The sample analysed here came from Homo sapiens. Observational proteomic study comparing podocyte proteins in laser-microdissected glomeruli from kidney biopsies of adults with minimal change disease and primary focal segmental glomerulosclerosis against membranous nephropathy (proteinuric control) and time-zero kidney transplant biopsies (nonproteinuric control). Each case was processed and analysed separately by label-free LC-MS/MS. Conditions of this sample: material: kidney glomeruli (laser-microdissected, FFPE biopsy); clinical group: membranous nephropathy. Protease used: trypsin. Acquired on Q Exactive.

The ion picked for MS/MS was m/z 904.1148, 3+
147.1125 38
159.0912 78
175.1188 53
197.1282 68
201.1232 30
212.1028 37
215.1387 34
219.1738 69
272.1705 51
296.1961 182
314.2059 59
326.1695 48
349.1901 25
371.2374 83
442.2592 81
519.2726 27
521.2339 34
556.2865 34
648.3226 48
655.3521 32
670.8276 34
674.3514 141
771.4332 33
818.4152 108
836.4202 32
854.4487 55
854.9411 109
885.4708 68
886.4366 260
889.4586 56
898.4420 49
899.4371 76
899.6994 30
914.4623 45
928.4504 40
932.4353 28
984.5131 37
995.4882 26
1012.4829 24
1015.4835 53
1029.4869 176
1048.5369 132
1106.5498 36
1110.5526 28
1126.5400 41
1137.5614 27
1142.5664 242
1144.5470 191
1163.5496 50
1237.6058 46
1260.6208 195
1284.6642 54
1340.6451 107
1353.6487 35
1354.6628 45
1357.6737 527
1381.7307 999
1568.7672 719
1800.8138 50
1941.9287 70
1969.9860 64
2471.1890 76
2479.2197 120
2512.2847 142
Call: GTNHLLFN[Deamidated]MLPGGPPDYNTALDVPR
Probability correct: 55%
Other possibilities: GTN[Deamidated]HLLFNMLPGGPPDYNTALDVPR, 40%
Too few site-determining ions to place the modification firmly.
Source protein: Exostosin-2 (EXT2, Q93063)
Location: 183-207
Protein's organism: Homo sapiens
Observed mass: 2709.323 Da
Annotated peaks (top candidate): 175.1188 = y1+; 212.1028 = internal-PGG; 272.1705 = y2+; 371.2374 = y3+; 521.2339 = internal-PGGPPD; 670.8276 = y12-NH3++; 771.4332 = y7+; 885.4708 = y8+; 898.4420 = b8+; 1029.4869 = b9+; 1048.5369 = y9+; 1142.5664 = b10+; 1163.5496 = y10+; 1260.6208 = y11+; 1340.6451 = y12-NH3+; 1353.6487 = b13+; 1354.6628 = b13+ M+1; 1357.6737 = y12+; 1568.7672 = y15+